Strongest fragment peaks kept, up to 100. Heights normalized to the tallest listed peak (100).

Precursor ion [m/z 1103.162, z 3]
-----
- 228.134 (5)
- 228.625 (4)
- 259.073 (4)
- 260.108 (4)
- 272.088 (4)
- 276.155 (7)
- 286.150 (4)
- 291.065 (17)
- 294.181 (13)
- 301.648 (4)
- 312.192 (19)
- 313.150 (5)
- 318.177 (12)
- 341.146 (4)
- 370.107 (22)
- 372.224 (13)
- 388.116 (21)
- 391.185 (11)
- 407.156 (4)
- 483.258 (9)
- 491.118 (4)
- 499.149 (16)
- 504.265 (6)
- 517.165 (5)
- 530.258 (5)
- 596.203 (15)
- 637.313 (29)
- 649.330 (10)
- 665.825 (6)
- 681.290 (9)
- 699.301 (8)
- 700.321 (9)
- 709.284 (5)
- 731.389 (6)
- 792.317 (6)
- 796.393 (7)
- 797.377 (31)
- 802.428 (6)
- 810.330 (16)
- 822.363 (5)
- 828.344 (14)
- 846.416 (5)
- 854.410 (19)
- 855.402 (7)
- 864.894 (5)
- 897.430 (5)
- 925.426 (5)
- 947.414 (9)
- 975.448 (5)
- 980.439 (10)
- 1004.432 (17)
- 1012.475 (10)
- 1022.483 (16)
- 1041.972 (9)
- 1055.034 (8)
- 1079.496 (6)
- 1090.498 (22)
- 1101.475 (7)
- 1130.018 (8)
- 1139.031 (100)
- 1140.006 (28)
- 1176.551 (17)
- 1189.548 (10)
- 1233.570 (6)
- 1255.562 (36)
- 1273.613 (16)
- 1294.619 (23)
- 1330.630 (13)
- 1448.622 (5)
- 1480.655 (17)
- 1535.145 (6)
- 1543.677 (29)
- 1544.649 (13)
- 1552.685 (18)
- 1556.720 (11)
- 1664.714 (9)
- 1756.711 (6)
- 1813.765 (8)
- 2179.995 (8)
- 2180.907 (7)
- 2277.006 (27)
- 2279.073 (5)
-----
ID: REYTVFTDQDPQYSENTEEEDGGLIDEK (prob. 0.90)
PTMs: none | Molecular formula: C140H207N35O58 | Theoretical neutral mass: 3306.4324 Da | Intensity explained: 15% | Bonds covered: 16 of 27 | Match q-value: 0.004 | Source protein: Endoplasmic reticulum lectin 1 (CELE_Y105E8A.2, Q9NF22) | Protein positions: 278-305 | Observed mass: 3306.464 Da
Peak identities: 276.155 -> y2 | 286.150 -> b2 | 391.185 -> y3 | 504.265 -> y4 | 649.330 -> b5 | 731.389 -> y7 | 796.393 -> b6 | 822.363 -> b13++ | 846.416 -> y8 | 897.430 -> b7 | 975.448 -> y9 | 1012.475 -> b8 | 1233.570 -> y11 | 1255.562 -> b10 | 1448.622 -> y13 | 1480.655 -> b12 | 1664.714 -> y15

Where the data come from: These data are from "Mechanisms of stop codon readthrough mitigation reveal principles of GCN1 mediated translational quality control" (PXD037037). Species listed for the study: Caenorhabditis elegans and Homo sapiens. Proteolysis was carried out with trypsin. Acquisition: HCD on Q Exactive HF.